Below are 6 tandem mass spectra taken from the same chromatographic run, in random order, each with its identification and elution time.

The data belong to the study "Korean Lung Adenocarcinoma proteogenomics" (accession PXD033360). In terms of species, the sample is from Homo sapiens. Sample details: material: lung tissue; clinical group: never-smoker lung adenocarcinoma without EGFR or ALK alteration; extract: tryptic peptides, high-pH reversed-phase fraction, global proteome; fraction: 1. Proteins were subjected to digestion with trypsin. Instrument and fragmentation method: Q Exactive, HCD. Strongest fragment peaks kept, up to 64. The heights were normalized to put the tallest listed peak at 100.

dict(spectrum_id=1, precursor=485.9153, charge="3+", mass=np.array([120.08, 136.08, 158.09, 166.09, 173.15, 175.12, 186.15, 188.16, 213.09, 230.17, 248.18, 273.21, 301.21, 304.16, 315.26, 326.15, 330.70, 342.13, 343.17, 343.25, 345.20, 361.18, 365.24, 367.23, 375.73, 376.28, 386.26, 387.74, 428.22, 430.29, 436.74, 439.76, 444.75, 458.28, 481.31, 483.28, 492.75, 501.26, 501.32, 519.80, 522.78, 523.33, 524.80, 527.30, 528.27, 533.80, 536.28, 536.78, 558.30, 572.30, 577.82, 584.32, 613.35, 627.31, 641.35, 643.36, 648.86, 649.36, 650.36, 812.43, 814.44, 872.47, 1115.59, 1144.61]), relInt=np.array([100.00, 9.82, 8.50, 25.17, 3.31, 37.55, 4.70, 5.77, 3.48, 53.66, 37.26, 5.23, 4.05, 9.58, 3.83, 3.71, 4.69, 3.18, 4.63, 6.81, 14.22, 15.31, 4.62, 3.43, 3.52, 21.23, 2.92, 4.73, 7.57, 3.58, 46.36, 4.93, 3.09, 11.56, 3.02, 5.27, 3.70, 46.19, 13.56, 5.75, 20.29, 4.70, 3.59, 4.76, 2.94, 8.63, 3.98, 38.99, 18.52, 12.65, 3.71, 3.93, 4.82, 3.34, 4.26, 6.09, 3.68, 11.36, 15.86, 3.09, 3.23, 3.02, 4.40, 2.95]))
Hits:
* [+229.1629]-HRHPDEAAFF 0.99
Assigned peaks: [(166.09, "y1"), (367.23, "b1"), (523.33, "b2"), (330.70, "b3^2"), (872.47, "b5"), (436.74, "b5^2"), (501.26, "b6^2"), (536.78, "b7^2"), (572.30, "b8^2"), (643.36, "b3-NH3"), (428.22, "b5-NH3^2"), (492.75, "b6-NH3^2"), (528.27, "b7-NH3^2"), (213.09, "internal-PD"), (342.13, "internal-PDE"), (120.08, "Imm-F"), (230.17, "cleaved tag")]
Retention time: 94.0 min

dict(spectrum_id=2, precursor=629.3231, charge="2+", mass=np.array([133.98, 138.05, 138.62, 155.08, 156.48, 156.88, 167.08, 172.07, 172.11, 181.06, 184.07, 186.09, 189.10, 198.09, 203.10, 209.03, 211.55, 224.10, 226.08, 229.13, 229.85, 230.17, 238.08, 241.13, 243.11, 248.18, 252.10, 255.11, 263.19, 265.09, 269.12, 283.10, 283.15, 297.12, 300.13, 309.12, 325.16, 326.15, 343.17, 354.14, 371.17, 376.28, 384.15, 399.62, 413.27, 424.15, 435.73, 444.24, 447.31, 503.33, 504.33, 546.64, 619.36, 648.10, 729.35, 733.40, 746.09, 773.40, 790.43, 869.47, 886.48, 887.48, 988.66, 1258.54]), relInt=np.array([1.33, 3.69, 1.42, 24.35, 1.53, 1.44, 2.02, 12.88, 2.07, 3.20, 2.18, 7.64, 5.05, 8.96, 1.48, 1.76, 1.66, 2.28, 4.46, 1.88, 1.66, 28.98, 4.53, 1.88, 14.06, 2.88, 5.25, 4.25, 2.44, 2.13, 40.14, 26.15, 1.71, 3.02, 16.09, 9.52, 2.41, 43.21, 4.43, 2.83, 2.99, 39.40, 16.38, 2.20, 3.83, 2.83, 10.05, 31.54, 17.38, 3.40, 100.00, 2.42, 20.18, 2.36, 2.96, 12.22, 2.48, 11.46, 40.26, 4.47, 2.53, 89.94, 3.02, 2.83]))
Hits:
* GANGAPGNDGAK[+229.1629] 0.99
Assigned peaks: [(376.28, "y1"), (447.31, "y2"), (504.33, "y3"), (619.36, "y4"), (733.40, "y5"), (790.43, "y6"), (887.48, "y7"), (444.24, "y7^2"), (243.11, "b3"), (300.13, "b4"), (371.17, "b5"), (773.40, "y6-NH3"), (869.47, "y7-H2O"), (435.73, "y7-NH3^2"), (226.08, "b3-NH3"), (283.10, "b4-NH3"), (354.14, "b5-NH3"), (343.17, "a5"), (155.08, "internal-PG"), (172.07, "internal-NG"), (186.09, "internal-AN"), (269.12, "internal-PGN"), (384.15, "internal-PGND"), (230.17, "cleaved tag")]
Retention time: 64.4 min

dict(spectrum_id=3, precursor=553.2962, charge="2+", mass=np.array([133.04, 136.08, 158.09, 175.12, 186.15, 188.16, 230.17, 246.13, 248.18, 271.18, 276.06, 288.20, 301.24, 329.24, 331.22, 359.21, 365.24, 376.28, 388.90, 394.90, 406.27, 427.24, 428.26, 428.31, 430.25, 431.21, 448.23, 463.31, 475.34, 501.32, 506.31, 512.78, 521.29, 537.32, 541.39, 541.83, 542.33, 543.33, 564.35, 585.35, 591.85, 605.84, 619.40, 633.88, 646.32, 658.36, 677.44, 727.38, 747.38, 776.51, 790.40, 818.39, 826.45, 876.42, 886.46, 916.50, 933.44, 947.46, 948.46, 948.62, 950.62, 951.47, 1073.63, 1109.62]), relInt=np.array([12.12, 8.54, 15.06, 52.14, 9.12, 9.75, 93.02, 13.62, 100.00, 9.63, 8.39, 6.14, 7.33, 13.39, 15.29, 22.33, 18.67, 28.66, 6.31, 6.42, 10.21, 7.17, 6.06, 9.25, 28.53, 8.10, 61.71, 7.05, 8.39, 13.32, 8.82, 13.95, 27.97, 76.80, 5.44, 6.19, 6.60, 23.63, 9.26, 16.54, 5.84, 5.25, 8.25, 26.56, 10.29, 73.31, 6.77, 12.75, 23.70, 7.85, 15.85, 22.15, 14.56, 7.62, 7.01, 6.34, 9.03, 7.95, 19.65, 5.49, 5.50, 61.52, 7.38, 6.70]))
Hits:
* [+229.1629]-EALDC[+57.0215]LR 0.99
Assigned peaks: [(175.12, "y1"), (288.20, "y2"), (448.23, "y3"), (747.38, "y6"), (359.21, "b1"), (430.25, "b2"), (543.33, "b3"), (658.36, "b4"), (818.39, "b5"), (158.09, "y1-NH3"), (271.18, "y2-NH3"), (431.21, "y3-NH3"), (331.22, "a1"), (790.40, "a5"), (133.04, "Imm-C(cam)"), (230.17, "cleaved tag")]
Retention time: 115.6 min

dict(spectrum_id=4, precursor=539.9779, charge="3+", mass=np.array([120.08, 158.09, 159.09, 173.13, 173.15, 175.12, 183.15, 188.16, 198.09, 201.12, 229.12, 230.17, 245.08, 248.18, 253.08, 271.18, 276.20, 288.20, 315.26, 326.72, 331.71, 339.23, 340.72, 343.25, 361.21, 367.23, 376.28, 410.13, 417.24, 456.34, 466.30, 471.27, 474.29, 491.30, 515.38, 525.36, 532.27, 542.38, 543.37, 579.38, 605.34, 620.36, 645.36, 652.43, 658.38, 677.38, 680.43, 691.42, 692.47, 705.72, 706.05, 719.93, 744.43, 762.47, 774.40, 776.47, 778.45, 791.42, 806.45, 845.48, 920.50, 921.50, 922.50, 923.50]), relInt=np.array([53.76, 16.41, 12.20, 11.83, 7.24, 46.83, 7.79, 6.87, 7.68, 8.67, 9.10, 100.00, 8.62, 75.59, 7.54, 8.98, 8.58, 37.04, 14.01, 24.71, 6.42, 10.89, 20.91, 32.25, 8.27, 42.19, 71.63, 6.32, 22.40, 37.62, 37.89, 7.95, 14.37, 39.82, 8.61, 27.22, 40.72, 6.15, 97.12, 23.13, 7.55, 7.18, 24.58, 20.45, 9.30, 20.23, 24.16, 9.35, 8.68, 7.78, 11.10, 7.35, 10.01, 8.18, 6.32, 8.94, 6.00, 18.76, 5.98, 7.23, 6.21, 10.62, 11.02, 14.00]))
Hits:
* [+229.1629]-LLSHFNWDK[+229.1629] 0.99
Assigned peaks: [(376.28, "y1"), (491.30, "y2"), (677.38, "y3"), (791.42, "y4"), (343.25, "b1"), (456.34, "b2"), (543.37, "b3"), (680.43, "b4"), (340.72, "b4^2"), (471.27, "b6^2"), (774.40, "y4-NH3"), (525.36, "b3-H2O"), (331.71, "b4-H2O^2"), (315.26, "a1"), (515.38, "a3"), (652.43, "a4"), (120.08, "Imm-F"), (159.09, "Imm-W"), (230.17, "cleaved tag")]
Retention time: 149.5 min

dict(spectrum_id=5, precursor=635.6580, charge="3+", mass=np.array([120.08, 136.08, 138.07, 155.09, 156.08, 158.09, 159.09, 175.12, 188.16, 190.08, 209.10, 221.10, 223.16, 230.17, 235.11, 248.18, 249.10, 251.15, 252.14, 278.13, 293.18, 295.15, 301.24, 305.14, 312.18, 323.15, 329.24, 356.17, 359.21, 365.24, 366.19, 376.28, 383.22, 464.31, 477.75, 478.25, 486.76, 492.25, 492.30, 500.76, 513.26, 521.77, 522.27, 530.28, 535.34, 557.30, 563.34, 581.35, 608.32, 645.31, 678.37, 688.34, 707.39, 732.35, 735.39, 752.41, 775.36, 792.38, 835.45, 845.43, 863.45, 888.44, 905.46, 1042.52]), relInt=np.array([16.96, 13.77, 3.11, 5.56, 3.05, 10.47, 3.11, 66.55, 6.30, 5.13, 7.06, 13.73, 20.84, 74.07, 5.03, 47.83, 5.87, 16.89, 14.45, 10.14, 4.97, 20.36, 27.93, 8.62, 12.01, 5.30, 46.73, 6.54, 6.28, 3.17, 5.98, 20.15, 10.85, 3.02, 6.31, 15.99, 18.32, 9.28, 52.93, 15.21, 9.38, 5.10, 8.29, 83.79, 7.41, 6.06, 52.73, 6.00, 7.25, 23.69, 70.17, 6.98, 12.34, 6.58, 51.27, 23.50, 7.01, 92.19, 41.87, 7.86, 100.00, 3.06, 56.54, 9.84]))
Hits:
* [+229.1629]-VYAN[+0.9840]GQHLFDFAHR 0.99
Assigned peaks: [(175.12, "y1"), (312.18, "y2"), (383.22, "y3"), (530.28, "y4"), (645.31, "y5"), (792.38, "y6"), (905.46, "y7"), (1042.52, "y8"), (521.77, "y8^2"), (329.24, "b1"), (492.30, "b2"), (563.34, "b3"), (678.37, "b4"), (735.39, "b5"), (863.45, "b6"), (500.76, "b7^2"), (557.30, "b8^2"), (688.34, "b10^2"), (158.09, "y1-NH3"), (295.15, "y2-NH3"), (366.19, "y3-NH3"), (513.26, "y4-NH3"), (775.36, "y6-NH3"), (888.44, "y7-NH3"), (845.43, "b6-H2O"), (492.25, "b7-NH3^2"), (301.24, "a1"), (464.31, "a2"), (535.34, "a3"), (707.39, "a5"), (835.45, "a6"), (209.10, "internal-AH"), (223.16, "internal-HL-CO"), (235.11, "internal-YA"), (251.15, "internal-HL"), (323.15, "internal-GQH"), (356.17, "internal-FAH"), (120.08, "Imm-F"), (136.08, "Imm-Y"), (230.17, "cleaved tag")]
Retention time: 145.0 min

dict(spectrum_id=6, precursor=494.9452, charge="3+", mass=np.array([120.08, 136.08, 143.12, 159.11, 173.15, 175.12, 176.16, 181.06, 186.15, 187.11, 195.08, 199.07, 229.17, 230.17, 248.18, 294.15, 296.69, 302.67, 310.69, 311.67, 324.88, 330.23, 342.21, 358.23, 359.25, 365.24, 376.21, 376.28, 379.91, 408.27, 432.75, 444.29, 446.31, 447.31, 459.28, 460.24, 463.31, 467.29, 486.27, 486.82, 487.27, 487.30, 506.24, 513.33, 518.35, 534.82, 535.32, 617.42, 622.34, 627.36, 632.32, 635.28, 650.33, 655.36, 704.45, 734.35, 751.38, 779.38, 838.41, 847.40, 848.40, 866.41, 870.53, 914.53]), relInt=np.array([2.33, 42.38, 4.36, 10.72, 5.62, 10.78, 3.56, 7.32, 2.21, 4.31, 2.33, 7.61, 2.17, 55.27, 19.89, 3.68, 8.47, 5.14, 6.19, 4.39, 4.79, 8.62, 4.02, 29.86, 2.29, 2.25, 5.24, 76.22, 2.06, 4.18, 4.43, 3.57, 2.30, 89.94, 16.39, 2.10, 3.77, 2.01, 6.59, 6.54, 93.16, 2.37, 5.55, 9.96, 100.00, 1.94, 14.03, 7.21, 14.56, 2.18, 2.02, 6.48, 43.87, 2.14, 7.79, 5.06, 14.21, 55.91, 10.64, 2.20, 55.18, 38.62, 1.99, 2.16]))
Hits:
* [+229.1629]-QQ[+0.9840]YESVAAK[+229.1629] 0.98
Assigned peaks: [(376.28, "y1"), (447.31, "y2"), (518.35, "y3"), (617.42, "y4"), (704.45, "y5"), (358.23, "b1"), (487.27, "b2"), (650.33, "b3"), (779.38, "b4"), (866.41, "b5"), (359.25, "y1-NH3"), (632.32, "b3-H2O"), (848.40, "b5-H2O"), (330.23, "a1"), (459.28, "a2"), (622.34, "a3"), (751.38, "a4"), (838.41, "a5"), (159.11, "internal-SV-CO"), (187.11, "internal-SV"), (136.08, "Imm-Y"), (230.17, "cleaved tag")]
Retention time: 106.6 min